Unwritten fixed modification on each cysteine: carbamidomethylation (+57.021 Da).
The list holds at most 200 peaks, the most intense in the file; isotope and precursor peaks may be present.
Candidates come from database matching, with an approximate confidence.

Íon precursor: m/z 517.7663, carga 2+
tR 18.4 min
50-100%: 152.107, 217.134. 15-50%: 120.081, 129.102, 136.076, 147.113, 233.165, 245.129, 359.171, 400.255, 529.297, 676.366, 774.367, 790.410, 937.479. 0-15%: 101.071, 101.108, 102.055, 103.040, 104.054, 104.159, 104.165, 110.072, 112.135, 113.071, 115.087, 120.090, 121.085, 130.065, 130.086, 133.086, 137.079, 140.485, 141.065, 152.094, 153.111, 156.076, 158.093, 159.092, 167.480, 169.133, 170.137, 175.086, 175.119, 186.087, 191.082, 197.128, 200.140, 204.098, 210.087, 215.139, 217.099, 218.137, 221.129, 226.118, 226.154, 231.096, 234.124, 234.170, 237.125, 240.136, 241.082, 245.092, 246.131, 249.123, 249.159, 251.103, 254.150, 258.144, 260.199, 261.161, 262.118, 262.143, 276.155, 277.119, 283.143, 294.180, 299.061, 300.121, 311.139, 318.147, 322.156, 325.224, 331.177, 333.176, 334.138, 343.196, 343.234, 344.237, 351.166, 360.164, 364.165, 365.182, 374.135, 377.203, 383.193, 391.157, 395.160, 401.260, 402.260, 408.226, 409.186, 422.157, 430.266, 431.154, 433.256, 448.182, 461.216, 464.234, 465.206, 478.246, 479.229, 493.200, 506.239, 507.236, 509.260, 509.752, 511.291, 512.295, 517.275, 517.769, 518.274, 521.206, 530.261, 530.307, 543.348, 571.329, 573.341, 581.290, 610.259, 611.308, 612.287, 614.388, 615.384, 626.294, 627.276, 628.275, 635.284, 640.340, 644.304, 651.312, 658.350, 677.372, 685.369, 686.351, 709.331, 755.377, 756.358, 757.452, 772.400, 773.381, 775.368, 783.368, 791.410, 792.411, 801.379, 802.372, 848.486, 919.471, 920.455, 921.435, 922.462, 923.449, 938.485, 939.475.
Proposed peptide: PFNFEGK[Crotonyl]K, probability 90%
Formula: C50H71N11O13
Calculated monoisotopic mass: 1033.5233 Da
Precursor mass error: -5.1 ppm
Explained intensity: 61%
Bond coverage: 7 of 7
Peak annotations: [(101.108, "K immonium"), (102.055, "E immonium"), (120.081, "F immonium"), (121.085, "F immonium 13C"), (129.102, "y1-H2O"), (130.086, "y1-NH3"), (147.113, "y1"), (217.134, "a2"), (218.137, "a2 13C"), (226.154, "internal GK[Crotonyl]-CO"), (234.124, "internal FN-CO"), (245.129, "b2"), (246.131, "b2 13C"), (249.123, "internal FE-CO"), (254.150, "internal GK[Crotonyl]"), (262.118, "internal FN"), (277.119, "internal FE"), (325.224, "y2-H2O"), (331.177, "a3"), (334.138, "internal FEG"), (343.234, "y2"), (344.237, "y2 13C"), (359.171, "b3"), (365.182, "internal EGK[Crotonyl]-H2O"), (383.193, "internal EGK[Crotonyl]"), (400.255, "y3"), (401.260, "y3 13C"), (402.260, "y3 13C2"), (409.186, "internal FNF"), (448.182, "internal NFEG"), (478.246, "a4"), (506.239, "b4"), (509.260, "parent-NH3(2+)"), (511.291, "y4-H2O"), (512.295, "y4-H2O 13C"), (517.769, "parent(2+)"), (518.274, "parent(2+) 13C"), (529.297, "y4"), (530.261, "internal FEGK[Crotonyl]"), (635.284, "b5"), (658.350, "y5-H2O"), (676.366, "y5"), (677.372, "y5 13C"), (772.400, "y6-H2O"), (773.381, "y6-NH3"), (790.410, "y6"), (791.410, "y6 13C"), (792.411, "y6 13C2"), (919.471, "y7-H2O"), (920.455, "y7-NH3"), (937.479, "y7"), (938.485, "y7 13C")]

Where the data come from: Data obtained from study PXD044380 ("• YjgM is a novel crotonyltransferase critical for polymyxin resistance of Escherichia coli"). The analysed material came from Escherichia coli. The enzyme used for digestion was trypsin. Note that the data were acquired on Q Exactive with HCD fragmentation.